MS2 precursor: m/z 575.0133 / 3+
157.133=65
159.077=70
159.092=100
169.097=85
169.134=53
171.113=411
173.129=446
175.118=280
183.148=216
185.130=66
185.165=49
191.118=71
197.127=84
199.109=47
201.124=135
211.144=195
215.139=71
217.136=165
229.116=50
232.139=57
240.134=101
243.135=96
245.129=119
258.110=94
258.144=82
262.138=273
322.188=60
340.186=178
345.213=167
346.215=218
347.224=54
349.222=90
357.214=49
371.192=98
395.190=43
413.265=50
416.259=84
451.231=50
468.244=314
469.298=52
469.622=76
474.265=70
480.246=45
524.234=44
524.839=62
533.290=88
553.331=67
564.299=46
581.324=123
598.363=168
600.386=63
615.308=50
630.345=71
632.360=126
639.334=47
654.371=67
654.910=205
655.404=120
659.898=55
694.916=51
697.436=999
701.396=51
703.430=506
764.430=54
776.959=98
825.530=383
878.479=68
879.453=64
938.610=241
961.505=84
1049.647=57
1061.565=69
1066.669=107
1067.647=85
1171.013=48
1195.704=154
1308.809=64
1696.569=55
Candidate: VAFPLEQIKPALGALR (99%)
Formula: C81H135N21O20
Monoisotopic mass: 1722.0192 Da
Intensity explained: 59%
Bond coverage: 11 of 15
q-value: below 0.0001
Organism: Cupriavidus metallidurans
Precursor neutral mass: 1722.018 Da
Residues whose order the peaks leave open: V1-A2, A11-L12, G13-L15
Peak labels: y7 697.436, y13^2 703.430, b2 171.113, y8 825.530, internal PLEQ 468.244, y1 175.118, y9 938.610, internal PL-CO 183.148, y12^2 654.910, internal PL 211.144, internal PLE 340.186, y11^2 598.363, y11 1195.704, internal PLEQI 581.324, internal FP 245.129, y10 1066.669, internal LEQ 371.192, y14^2 776.959, internal LE 243.135, internal EQ 258.110, y7^2 349.222, internal PA 169.097, y4 416.259, internal LE-CO 215.139, b10-H2O^2 553.331, internal AL 185.130, internal AL-CO 157.133, y12 1308.809, y6 600.386, y10-NH3 1049.647, y13-NH3^2 694.916, y8^2 413.265

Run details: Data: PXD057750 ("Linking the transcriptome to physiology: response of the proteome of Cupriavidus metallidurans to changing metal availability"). This one is from Cupriavidus metallidurans CH34. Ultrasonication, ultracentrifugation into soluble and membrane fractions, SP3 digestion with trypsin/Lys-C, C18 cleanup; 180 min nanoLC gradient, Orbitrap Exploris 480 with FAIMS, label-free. Experimental condition: medium: Tris-buffered mineral salt medium with sodium gluconate. The proteins were cleaved with trypsin. Instrument = Orbitrap Exploris 480; fragmentation = HCD.